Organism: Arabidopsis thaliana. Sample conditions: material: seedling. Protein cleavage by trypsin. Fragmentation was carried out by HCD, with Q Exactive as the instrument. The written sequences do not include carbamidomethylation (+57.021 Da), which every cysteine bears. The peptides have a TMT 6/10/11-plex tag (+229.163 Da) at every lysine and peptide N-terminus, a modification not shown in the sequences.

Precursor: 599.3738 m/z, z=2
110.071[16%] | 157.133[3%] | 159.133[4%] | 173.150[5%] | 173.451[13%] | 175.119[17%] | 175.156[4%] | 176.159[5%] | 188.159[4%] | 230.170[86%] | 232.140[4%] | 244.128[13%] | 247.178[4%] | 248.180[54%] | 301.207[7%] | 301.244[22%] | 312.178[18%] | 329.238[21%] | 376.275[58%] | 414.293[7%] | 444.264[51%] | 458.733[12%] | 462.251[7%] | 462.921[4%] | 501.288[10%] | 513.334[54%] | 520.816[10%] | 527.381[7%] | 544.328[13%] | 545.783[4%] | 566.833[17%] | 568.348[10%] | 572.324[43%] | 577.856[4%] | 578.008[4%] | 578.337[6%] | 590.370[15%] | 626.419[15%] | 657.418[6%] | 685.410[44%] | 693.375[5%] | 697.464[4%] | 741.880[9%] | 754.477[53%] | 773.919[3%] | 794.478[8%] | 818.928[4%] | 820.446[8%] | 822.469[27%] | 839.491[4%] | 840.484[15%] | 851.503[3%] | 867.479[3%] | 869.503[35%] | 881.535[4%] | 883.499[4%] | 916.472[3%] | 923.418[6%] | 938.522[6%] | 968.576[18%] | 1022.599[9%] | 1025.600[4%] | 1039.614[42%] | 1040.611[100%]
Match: VN(+0.98)GAIHK, probability 0.99
Modified residues: deamidation on N2
Monoisotopic mass: 1196.7283 Da
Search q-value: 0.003
Measured neutral mass: 1196.733 Da
Order not shown by the fragments: none
Assignments:
110.071: Imm-H
230.170: whole tag
301.244: a1
329.238: b1
376.275: y1
444.264: b2
501.288: b3
513.334: y2
544.328: a4
572.324: b4
590.370: prec-18(2+)
626.419: y3
657.418: a5
685.410: b5
697.464: y4
754.477: y5
794.478: a6
822.469: b6
869.503: y6